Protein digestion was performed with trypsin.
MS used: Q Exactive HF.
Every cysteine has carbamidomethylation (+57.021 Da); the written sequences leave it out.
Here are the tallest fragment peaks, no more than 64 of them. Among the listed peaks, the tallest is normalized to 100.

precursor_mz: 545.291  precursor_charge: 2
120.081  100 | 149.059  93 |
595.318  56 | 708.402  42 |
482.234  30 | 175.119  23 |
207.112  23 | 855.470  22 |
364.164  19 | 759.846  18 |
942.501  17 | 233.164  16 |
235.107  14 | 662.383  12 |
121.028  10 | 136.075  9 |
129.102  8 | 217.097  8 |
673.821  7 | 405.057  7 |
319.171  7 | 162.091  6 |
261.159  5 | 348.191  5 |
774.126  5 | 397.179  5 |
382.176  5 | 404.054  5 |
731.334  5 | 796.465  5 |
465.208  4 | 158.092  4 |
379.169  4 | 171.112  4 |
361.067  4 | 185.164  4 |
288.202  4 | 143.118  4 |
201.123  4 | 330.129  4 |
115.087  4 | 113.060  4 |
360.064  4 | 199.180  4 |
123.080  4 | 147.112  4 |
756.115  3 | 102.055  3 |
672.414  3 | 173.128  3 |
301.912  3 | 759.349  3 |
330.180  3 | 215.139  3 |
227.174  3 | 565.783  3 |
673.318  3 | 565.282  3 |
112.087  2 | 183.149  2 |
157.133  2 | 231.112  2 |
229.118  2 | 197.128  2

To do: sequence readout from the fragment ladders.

Precursor record: m/z 545.291 | charge 2+ | neutral mass 1088.567 Da.

y ladder from the C-terminus, baseline water + proton = 19.018:
y1 175.119: +156.101 = R
y3 319.171: +144.052 = a gap consistent with G + S
y4 482.234: +163.063 = Y
y5 595.318: +113.084 = L/I
y6 708.402: +113.084 = L/I
y7 855.470: +147.068 = F
y8 942.501: +87.031 = S
MH+ exceeds the last y ion by 147.07, corresponding to F

b ladder (N-terminus first), start = proton (1.007):
b2 235.107: +234.100 = a gap consistent with A + Y, or F + S, or H + P
b3 382.176: +147.069 = F

Together the steps give FSFLLY{144.052}R, with each open stretch written as its mass. Leu and Ile weigh the same, so both are written L.

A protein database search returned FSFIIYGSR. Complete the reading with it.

- GS: calculated 144.053, observed 144.052
Its calculated mass is 1088.565 Da, and the precursor gives 1088.567.

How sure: 0.99
Peak assignments:
175.119	y1
319.171	y3
482.234	y4
595.318	y5
708.402	y6
855.470	y7
942.501	y8
235.107	b2
382.176	b3
158.092	y1-NH3
465.208	y4-NH3
217.097	b2-H2O
364.164	b3-H2O
207.112	a2
199.180	int(II-CO)
227.174	int(II)
233.164	int(FI-CO)
261.159	int(FI)
330.180	int(SFI-H2O)
348.191	int(SFI)
112.087	imm. R-NH3
120.081	imm. F
136.075	imm. Y